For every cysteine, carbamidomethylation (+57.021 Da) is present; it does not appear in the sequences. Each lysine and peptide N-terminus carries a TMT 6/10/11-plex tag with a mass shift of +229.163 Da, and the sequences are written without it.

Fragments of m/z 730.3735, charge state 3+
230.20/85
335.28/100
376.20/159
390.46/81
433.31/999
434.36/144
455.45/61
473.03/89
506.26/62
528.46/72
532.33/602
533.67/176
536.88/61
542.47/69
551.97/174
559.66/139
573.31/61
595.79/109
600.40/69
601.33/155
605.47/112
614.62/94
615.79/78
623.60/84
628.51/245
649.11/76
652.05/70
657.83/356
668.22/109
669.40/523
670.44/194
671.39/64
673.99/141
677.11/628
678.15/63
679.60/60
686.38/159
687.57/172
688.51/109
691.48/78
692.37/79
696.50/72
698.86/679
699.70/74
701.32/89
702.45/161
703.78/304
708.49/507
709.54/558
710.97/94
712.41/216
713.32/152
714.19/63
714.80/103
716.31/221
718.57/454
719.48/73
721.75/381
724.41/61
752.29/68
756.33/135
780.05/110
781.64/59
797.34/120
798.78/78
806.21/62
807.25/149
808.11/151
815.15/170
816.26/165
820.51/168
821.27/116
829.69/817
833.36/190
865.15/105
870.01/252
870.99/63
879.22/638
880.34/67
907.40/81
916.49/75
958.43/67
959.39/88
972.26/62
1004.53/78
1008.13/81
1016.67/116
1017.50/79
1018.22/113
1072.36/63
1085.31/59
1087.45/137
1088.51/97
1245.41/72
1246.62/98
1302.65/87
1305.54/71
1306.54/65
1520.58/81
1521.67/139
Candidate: EYFSW[+15.9949]EGTFQHVGK
Match confidence: 65%
Other possibilities: something unlisted [35%]
Precursor neutral mass: 2188.099 Da
Labelled peaks: [(433.31, "y2"), (829.69, "b11++"), (879.22, "b12++"), (532.33, "y3"), (669.40, "y4 or b3"), (708.49, "y10-H2O++"), (870.01, "b12-H2O++"), (551.97, "y8++"), (820.51, "b11-H2O++"), (376.20, "y1"), (434.36, "y2 isotope"), (1087.45, "b6"), (756.33, "b4"), (797.34, "y5"), (335.28, "y4++ or b3++"), (1088.51, "b6 isotope"), (623.60, "b8++"), (1520.58, "b10 or y11"), (1245.41, "b8"), (958.43, "b5")]

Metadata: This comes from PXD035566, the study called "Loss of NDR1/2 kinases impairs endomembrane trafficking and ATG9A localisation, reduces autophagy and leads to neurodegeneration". Taxonomy: Mus musculus. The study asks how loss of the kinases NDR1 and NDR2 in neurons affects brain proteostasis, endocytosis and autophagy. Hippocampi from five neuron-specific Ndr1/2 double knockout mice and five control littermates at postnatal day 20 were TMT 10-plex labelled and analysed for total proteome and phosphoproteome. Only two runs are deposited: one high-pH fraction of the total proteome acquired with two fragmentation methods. Sample details: strain: C57BL/6J background; material: hippocampus; time: postnatal day 20; extract: total proteome (phospho-enrichment flow-through), high-pH reversed-phase fraction; tmt mix: 5 control and 5 Ndr1/2 double knockout hippocampi; fraction: high-pH fraction 4. The sample was digested using trypsin. Spectra from Orbitrap Eclipse, fragmentation method CID. MS2 resolution: low (0.5 m/z tolerance).